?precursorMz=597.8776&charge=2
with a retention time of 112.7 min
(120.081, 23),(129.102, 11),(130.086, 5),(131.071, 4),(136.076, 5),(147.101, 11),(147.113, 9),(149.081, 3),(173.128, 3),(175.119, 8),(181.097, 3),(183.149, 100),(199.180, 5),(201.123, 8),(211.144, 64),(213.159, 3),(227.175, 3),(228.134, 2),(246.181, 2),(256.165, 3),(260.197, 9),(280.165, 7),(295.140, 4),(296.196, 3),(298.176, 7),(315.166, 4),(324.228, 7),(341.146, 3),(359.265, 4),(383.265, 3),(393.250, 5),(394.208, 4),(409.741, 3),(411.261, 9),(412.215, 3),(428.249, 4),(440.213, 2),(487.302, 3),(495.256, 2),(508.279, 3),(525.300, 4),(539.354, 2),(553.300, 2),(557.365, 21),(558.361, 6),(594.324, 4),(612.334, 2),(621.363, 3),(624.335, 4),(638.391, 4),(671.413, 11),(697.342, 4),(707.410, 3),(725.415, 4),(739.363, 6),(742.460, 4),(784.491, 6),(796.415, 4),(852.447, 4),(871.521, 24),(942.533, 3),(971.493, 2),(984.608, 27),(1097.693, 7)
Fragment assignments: 147.113 = y1+, 260.197 = y2+, 359.265 = y3+, 557.365 = y5+, 671.413 = y6+, 784.491 = y7+, 871.521 = y8+, 984.608 = y9+, 1097.693 = y10+, 211.144 = b2+, 324.228 = b3+, 411.261 = b4+, 638.391 = b6+, 129.102 = y1-H2O+, 130.086 = y1-NH3+, 539.354 = y5-H2O+, 393.250 = b4-H2O+, 621.363 = b6-NH3+, 183.149 = a2+, 383.265 = a4+, 173.128 = LS-CO internal, 199.180 = LL-CO internal, 201.123 = LS internal, 213.159 = VL internal, 227.175 = LL internal, 228.134 = LN internal, 280.165 = PTV-H2O internal, 298.176 = PTV internal, 315.166 = SLN internal, 428.249 = LSLN internal
Proposed peptides:
1. PLLSLNPTVLK: 99%
PTMs: none
Elemental formula: C56H99N13O15
Calculated mass: 1193.7384 Da
Explained intensity: 72%
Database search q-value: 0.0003
From protein: Dynein axonemal intermediate chain 4 (BOP5, Q5XPS1)
Position in protein: 90-100
Organism: Chlamydomonas reinhardtii
Measured neutral mass: 1193.741 Da

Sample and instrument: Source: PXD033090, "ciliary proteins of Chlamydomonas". The sample comes from Chlamydomonas reinhardtii. Recorded for this sample: strain: 21gr (CC-1690, mt+); genotype: wild type; material: cilia. Peptides were generated by digestion with trypsin. The fragmentation method was HCD, and the measurements were made on Q Exactive HF.